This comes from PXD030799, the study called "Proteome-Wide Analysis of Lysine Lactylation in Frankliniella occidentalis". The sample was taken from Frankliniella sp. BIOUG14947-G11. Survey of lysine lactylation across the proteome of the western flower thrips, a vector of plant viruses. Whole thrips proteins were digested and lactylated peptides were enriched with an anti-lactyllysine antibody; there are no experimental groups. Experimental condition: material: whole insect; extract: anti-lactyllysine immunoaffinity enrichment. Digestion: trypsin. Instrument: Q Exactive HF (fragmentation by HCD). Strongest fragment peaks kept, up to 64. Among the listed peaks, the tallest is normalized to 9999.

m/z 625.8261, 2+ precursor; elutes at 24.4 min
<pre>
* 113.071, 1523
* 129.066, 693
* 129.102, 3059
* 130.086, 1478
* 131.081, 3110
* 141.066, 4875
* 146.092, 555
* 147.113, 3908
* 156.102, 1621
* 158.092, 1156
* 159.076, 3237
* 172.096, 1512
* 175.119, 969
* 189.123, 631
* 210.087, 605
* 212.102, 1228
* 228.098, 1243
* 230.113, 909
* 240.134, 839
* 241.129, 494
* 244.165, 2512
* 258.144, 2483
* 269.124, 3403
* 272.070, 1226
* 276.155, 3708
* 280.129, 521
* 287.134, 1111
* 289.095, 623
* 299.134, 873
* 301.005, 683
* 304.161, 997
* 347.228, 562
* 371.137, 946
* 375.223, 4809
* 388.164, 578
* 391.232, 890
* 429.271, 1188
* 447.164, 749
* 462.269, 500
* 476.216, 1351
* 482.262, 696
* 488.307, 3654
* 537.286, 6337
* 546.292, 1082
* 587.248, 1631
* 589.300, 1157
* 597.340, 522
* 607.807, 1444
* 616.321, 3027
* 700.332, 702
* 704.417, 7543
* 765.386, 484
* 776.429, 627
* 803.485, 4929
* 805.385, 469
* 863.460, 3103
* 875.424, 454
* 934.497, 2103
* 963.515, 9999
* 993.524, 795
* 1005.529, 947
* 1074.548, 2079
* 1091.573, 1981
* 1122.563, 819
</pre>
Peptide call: ASSAASNK[Lactyl]AFPK
Est. probability: 90%
Elemental formula: C54H87N15O19
Theoretical neutral mass: 1249.6303 Da
Precursor error: +5.9 ppm
Backbone bonds with an ion: 9 of 11
From protein: Glycine cleavage system P protein (LOC113216301, A0A9C6XT76)
Residues: 31-42
Annotated peaks:
ion	m/z
y1-H2O+	129.102
y1-NH3+	130.086
a2+	131.081
b2-H2O+	141.066
y1+	147.113
b2+	159.076
int. SAA-H2O	212.102
b3-H2O+	228.098
int. SAA	230.113
y2+	244.165
b4-H2O+	299.134
y3+	391.232
y4+	462.269
y6+	776.429
y7+	863.460
y8+	934.497
y9+	1005.529
y10-H2O+	1074.548